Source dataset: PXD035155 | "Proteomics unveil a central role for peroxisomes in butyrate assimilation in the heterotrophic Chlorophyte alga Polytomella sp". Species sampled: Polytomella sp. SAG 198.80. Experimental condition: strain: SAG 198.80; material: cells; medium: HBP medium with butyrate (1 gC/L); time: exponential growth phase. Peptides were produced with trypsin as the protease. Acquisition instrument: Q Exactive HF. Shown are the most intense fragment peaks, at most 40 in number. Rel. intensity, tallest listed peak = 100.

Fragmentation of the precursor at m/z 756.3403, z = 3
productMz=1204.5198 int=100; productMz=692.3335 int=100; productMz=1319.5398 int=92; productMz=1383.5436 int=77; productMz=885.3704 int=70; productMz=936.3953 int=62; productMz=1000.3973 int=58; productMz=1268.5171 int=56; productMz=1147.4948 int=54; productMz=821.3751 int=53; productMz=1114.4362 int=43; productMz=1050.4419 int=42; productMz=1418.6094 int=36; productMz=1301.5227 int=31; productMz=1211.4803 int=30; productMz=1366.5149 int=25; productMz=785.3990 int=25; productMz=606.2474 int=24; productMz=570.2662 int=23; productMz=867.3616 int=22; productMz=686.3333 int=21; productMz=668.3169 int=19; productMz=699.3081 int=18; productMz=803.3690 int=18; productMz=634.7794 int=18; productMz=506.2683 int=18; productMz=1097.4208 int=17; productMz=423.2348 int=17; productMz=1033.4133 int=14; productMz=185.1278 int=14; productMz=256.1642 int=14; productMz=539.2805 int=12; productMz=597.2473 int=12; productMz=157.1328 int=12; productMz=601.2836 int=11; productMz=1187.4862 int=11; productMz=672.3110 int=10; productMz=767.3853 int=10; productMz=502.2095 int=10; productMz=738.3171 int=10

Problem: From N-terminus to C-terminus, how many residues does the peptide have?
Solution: 21 residues long.

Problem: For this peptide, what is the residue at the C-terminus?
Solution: The residue is arginine (R).

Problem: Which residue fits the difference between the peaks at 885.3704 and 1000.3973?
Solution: Delta = 115.0269; match: aspartate (D) (residue mass 115.0269).

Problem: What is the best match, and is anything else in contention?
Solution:
1) ALAAETEVVDGPNDEGEM(ox)FTR: 99%

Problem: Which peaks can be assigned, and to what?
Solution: 1204.5198 (y11-CH4SO) | 692.3335 (y6-CH4SO) | 1319.5398 (y12-CH4SO) | 1383.5436 (y12) | 885.3704 (y7) | 936.3953 (y8-CH4SO) | 1000.3973 (y8) | 1268.5171 (y11) | 1147.4948 (y10-CH4SO) | 821.3751 (y7-CH4SO) | 1114.4362 (y9) | 1050.4419 (y9-CH4SO) | 1418.6094 (y13-CH4SO) | 1211.4803 (y10) | 1366.5149 (y12-NH3) | 785.3990 (b8) | 606.2474 (y10^2) | 570.2662 (y4) | 867.3616 (y7-H2O) | 686.3333 (b7) | 668.3169 (b7-H2O) | 699.3081 (y5) | 506.2683 (y4-CH4SO) | 1097.4208 (y9-NH3) | 423.2348 (y3) | 1033.4133 (y19-NH3^2) | 185.1278 (b2) | 256.1642 (b3) | 539.2805 (b6-H2O) | 597.2473 (y10-H2O^2) | 157.1328 (a2) | 767.3853 (b8-H2O) | 738.3171 (y6-H2O)

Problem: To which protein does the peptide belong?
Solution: Cytochrome c domain-containing protein (PPAR00522_LOCUS13016, A0A7S0V9L0, Polytomella parva), residues 131 to 151.

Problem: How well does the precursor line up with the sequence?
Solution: That is an error of -3.0 ppm, since the calculated m/z is 756.3426.

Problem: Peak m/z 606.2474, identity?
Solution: m/z 606.2474 is y10^2: the last 10 residues (PNDEGEMFTR), charge 2+.

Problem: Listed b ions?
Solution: b2, b3, b7 and b8.